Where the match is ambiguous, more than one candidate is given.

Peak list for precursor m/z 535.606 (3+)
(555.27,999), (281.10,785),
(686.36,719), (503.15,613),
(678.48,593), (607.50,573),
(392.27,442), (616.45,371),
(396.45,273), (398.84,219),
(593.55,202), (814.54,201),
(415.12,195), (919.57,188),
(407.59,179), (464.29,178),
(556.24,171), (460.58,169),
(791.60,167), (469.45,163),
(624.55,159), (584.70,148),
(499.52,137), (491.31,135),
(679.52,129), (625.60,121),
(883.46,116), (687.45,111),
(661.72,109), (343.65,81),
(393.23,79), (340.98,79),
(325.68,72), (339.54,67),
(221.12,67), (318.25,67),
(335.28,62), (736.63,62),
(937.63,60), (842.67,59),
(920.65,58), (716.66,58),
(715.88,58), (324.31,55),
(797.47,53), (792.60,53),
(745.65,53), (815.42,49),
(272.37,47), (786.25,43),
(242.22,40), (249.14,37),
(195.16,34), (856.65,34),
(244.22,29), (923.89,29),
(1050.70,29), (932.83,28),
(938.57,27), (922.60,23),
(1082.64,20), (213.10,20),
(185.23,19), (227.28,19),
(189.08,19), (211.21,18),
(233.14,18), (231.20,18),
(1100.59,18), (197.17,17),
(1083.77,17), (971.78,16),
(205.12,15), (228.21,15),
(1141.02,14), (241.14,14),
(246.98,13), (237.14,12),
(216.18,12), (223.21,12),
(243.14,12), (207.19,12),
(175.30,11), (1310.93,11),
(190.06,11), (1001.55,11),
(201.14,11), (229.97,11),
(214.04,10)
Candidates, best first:
#1 GHVLSLALQMYGC[Carbamidomethyl]R | 0.99
Mods: carbamidomethylation on C13; Formula: C69H113N21O19S2; Calculated mass: 1603.7963 Da; Backbone bonds with an ion: 8 of 13; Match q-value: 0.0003; Observed mass: 1603.796 Da; Order taken from the database: G1-H2, V3-A7
Peak identities: b2+ (195.16), y2-NH3+ (318.25), y2+ (335.28), y5++ (343.65), y3+ (392.27), y3+ M+1 (393.23), b8++ (396.45), b9++ (460.58), y7++ (464.29), y4+ (555.27), y4+ M+1 (556.24), b11++ or b6+ (607.50), b7+ (678.48), b7+ M+1 (679.52), y5+ (686.36), y5+ M+1 (687.45), b13++ (715.88), b8+ (791.60), b8+ M+1 (792.60), y6-NH3+ (797.47), y6+ (814.54), y6+ M+1 (815.42), b9+ (919.57), b9+ M+1 (920.65), b10+ (1050.70)

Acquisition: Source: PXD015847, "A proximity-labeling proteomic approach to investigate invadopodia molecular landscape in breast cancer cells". Species of origin: Homo sapiens. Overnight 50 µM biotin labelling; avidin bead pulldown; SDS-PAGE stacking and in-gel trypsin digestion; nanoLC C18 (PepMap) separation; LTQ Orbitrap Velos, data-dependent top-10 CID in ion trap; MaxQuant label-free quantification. The sample: strain: MDA-MB-231; material: cells; extract: avidin pulldown of biotinylated proteins. Digestion enzyme: trypsin. The measurements were made on LTQ Orbitrap Velos. Expect fragment mass errors of up to 0.5 m/z.